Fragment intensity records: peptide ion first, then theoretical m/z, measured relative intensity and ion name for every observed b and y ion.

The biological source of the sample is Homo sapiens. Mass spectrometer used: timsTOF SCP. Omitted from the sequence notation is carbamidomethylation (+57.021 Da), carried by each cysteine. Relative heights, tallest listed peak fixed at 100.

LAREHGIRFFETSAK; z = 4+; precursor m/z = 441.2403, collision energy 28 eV
218.15 29 y2
305.18 41 y3
341.23 34 b3
389.22 31 b7^2
406.23 10 y4
415.21 72 y7^2
467.27 42 b8^2
470.27 100 b4
535.27 48 y5
540.81 69 b9^2
578.31 55 y10^2
607.33 49 b5
614.34 45 b10^2
646.84 55 y11^2
664.35 39 b6
678.86 69 b11^2
682.34 19 y6
711.36 28 y12^2
729.39 56 b12^2
777.44 26 b7
829.41 32 y7

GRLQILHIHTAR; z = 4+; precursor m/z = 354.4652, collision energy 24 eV
347.20 66 y3
455.27 80 b4
484.26 58 y4
597.35 100 y5
681.44 30 b6
734.41 97 y6
818.50 69 b7

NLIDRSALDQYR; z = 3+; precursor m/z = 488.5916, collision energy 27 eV
338.18 49 y2
341.22 98 b3
383.20 100 y6^2
466.24 55 y3
504.76 71 y8^2
562.28 100 y9^2
581.27 53 y4
612.35 67 b5
618.82 69 y10^2
675.36 88 y11^2
694.35 8 y5
765.39 53 y6
770.42 76 b7
852.42 74 y7

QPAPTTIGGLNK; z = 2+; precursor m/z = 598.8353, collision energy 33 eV
261.16 54 y2
297.16 38 b3
374.24 17 y3
431.26 32 y4
488.28 100 y5
596.30 34 b6
601.37 31 y6
702.41 46 y7
803.46 42 y8
900.51 54 y9
971.55 36 y10
1068.60 18 y11

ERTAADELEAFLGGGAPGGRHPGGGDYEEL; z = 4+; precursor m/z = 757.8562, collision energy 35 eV
387.17 23 b7^2
508.24 100 b9^2
841.88 53 y18^2
886.43 73 b8
898.42 60 y19^2
936.39 71 y9
1015.47 37 b9

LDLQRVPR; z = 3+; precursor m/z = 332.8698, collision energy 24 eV
229.12 43 b2
272.17 74 y2
371.24 67 y3
384.75 66 y6^2
442.26 100 y7^2
527.34 61 y4
655.40 44 y5

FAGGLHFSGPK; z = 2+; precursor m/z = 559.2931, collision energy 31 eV
219.11 54 b2
301.19 53 y3
333.16 100 b4
388.22 73 y4
535.29 58 y5
583.30 66 b6
672.35 46 y6
785.43 77 y7
842.45 31 y8
899.47 62 y9
970.51 66 y10

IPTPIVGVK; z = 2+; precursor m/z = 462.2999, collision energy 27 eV
303.20 46 y3
312.19 74 b3
402.27 11 y4
409.24 29 b4
612.41 100 y6
678.42 45 b7
713.46 76 y7
810.51 37 y8

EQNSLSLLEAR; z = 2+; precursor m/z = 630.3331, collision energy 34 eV
375.20 100 y3
459.18 94 b4
488.28 52 y4
601.37 100 y5
688.40 53 y6
801.48 56 y7
888.51 43 y8
1002.56 35 y9